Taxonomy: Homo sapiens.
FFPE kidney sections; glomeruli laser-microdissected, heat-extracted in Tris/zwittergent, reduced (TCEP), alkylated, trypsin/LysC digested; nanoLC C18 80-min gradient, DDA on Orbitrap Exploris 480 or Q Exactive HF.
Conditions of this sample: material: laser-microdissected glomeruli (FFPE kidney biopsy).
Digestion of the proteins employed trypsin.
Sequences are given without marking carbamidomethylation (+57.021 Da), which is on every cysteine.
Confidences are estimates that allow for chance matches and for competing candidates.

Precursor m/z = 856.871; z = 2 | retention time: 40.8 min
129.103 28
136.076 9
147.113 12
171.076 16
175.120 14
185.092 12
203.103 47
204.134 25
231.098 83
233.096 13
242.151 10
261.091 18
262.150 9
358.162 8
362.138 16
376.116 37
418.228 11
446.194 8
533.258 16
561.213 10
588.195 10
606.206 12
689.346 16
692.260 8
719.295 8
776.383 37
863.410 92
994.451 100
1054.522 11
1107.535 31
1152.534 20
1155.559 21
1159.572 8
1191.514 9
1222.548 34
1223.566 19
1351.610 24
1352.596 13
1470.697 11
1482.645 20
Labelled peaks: 147.113 is y1 +K; 204.134 is y2 +G; 418.228 is y4 +DV; 533.258 is y5 +D; 689.346 is y6 +K(fo); 776.383 is y7 +S; 863.410 is y8 +S; 994.451 is y9 +M; 1107.535 is y10 +L; 1351.610 is y12 +ED; 1482.645 is y13 +M; 231.098 is b2 +TE; 362.138 is b3 +M; 606.206 is b5 +ED; 719.295 is b6 +L; 129.103 is y1-H2O; 588.195 is b5-H2O; 203.103 is a2; 233.096 is internal-EM-CO; 261.091 is internal-EM; 358.162 is internal-EDL; 376.116 is internal-MED
Shortlist:
  TEMEDLMSSK(fo)DDVGK	0.90
Molecular formula: C68H113N17O30S2
Theoretical neutral mass: 1711.7281 Da
Explained intensity: 73%
Taxon: Homo sapiens
Precursor neutral mass: 1711.727 Da
Order taken from the database: T1-E2, E4-D5, D12-V13